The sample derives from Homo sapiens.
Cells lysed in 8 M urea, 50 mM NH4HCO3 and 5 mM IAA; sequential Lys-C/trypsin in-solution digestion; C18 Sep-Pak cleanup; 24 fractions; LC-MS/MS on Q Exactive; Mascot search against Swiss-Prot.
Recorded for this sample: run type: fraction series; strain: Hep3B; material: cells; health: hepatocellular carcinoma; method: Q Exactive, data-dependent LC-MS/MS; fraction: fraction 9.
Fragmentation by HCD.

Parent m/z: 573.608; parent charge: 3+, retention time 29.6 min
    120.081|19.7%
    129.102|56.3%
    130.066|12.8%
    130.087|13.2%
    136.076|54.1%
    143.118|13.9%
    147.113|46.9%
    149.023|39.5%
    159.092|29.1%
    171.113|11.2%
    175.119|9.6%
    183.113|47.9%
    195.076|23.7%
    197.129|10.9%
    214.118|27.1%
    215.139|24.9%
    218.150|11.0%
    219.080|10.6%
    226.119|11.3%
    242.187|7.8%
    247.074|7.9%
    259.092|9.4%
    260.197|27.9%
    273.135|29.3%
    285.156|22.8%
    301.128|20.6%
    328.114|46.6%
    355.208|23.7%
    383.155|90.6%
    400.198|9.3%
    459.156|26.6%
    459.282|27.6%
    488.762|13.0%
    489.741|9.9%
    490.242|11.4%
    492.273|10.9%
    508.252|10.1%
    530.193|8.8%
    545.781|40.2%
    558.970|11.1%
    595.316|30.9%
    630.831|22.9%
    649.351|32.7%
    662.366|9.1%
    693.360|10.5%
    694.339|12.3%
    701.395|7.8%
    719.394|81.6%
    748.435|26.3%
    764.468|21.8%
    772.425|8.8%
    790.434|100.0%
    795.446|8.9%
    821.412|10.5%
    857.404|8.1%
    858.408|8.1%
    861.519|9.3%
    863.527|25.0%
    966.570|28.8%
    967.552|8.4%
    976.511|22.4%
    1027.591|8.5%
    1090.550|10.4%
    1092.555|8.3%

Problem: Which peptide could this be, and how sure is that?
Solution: (-17.03)-QTDMAVNWAGGLHHAK
Probability: 99%
Other possibilities: none found

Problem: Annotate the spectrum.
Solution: y1-H2O (129.102), y1-NH3 (130.087), y1 (147.113), Imm-W (159.092), b2-H2O (195.076), y2 (218.150), internal AVN (285.156), b3 (328.114), y3 (355.208), internal VNW (400.198), b4 (459.156), y9++ (488.762), y4 (492.273), b5 (530.193), y10++ (545.781), y11++ (595.316), y12++ (630.831), y6 (662.366), y7 (719.394), y8 (790.434), y9 (976.511), y10 (1090.550)

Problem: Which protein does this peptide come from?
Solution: Histone deacetylase 2 (HDAC2, Q92769), residues 129 to 144.

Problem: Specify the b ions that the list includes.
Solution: b3, b4 and b5.

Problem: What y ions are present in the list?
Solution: y1, y2, y3, y4, y6, y7, y8, y9, y10, y11 and y12.

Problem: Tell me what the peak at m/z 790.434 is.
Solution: At m/z 790.434: y8, corresponding to the last 8 residues (AGGLHHAK), charge 1+.